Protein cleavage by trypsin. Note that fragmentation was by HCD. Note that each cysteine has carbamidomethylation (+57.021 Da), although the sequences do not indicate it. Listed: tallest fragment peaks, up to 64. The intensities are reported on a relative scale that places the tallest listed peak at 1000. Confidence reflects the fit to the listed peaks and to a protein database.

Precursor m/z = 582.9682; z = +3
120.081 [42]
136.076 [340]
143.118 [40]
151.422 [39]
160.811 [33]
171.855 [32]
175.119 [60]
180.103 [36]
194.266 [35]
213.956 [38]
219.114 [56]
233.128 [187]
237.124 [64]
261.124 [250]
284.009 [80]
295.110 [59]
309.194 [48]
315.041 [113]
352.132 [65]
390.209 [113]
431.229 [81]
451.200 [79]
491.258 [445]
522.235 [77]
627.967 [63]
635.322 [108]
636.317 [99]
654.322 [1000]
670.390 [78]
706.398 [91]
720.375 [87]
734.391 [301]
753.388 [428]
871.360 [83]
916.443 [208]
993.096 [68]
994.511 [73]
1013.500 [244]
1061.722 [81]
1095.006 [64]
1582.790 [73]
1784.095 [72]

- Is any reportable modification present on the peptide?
  Yes, the peptide has oxidation on M4.

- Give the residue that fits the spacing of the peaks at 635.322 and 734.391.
  The gap amounts to 99.069; the matching residue is valine (V) at residue mass 99.068.

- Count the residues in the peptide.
  It contains 15 residues.

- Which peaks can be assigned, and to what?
  175.119 = y1, 390.209 = y3, 491.258 = y4, 654.322 = y5, 753.388 = y6, 916.443 = y7, 1013.500 = y8, 431.229 = b4, 635.322 = b6, 734.391 = b7, 994.511 = b9, 237.124 = y4-H2O(2+), 636.317 = y5-H2O, 670.390 = b7-CH4SO, 143.118 = a2, 706.398 = a7, 261.124 = internal IM(+15.99), 295.110 = internal M(+15.99)F, 352.132 = internal M(+15.99)FG, 451.200 = internal M(+15.99)FGV, 120.081 = immonium F, 136.076 = immonium Y

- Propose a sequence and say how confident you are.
  1) AVIM(+15.99)FGVPYVYTQSR, probability 99%

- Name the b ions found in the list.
  b4, b6, b7 and b9.